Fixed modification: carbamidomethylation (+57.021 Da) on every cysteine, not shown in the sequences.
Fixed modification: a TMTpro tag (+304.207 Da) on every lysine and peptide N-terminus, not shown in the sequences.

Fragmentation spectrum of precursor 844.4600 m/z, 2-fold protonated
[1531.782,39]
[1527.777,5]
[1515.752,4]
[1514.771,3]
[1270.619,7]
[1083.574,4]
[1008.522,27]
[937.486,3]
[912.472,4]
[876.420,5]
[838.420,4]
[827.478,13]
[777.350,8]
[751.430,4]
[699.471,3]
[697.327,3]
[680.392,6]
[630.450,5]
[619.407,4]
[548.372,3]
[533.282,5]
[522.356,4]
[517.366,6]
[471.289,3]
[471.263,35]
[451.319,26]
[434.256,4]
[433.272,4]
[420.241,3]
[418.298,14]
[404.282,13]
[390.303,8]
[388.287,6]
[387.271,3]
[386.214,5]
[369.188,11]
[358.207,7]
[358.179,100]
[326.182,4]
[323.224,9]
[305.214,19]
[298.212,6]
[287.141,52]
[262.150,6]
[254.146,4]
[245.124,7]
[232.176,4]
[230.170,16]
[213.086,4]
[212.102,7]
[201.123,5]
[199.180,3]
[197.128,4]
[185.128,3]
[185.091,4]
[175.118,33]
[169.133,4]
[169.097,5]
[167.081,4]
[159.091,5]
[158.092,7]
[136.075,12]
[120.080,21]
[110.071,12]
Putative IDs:
  IFDAVGFTFPNR - 99%
PTMs: only the fixed ones; Chemical formula: C74[13C]7H119N17[15N]2O20; Precursor mass error: +0.0 ppm; Cleavages seen: 7 of 11; Organism: Mus musculus; Measured neutral mass: 1686.905 Da; Residues whose order the peaks leave open: F2-D3, G6-T8, P10-N11
Fragment assignments:
immonium F	120.080
y1-NH3	158.092
y1	175.118
whole tag	305.214
y3-NH3	369.188
y3	386.214
a1	390.303
b1	418.298
y4	533.282
b3	680.392
b4	751.430
y7	838.420
y8	937.486
y9	1008.522
y11	1270.619

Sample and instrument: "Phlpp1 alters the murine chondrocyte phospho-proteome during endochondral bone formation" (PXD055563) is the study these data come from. The sample was obtained from Mus musculus. Conditions of this sample: material: chondrocytes; extract: total protein (unenriched); fraction: 09. Cleavage enzyme: trypsin. Instrument | Orbitrap Fusion Lumos.